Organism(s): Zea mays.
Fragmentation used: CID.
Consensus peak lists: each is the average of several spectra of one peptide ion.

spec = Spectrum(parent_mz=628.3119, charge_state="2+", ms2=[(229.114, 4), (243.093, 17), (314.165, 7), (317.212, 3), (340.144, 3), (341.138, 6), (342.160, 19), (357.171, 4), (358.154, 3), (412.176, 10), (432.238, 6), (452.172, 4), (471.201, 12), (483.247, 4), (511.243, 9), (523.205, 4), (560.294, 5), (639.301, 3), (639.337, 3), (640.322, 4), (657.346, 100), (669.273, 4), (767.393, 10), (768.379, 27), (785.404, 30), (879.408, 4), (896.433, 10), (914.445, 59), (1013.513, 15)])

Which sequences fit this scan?
(ac)-AEVEQPQDAVK, 0.99

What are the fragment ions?
657.346: y6 | 914.445: y8 | 785.404: y7 | 768.379: y7-NH3 | 342.160: b3 | 243.093: b2 | 1013.513: y9 | 471.201: b4 | 767.393: y7-H2O | 412.176: internal-PQDA | 896.433: y8-H2O | 511.243: internal-PQDAV | 314.165: a3 | 432.238: y4 | 341.138: internal-PQD | 560.294: y5 | 357.171: internal-VEQ | 229.114: internal-EV | 640.322: y6-NH3 | 317.212: y3 | 639.337: y6-H2O | 358.154: internal-EVE | 340.144: internal-EVE-H2O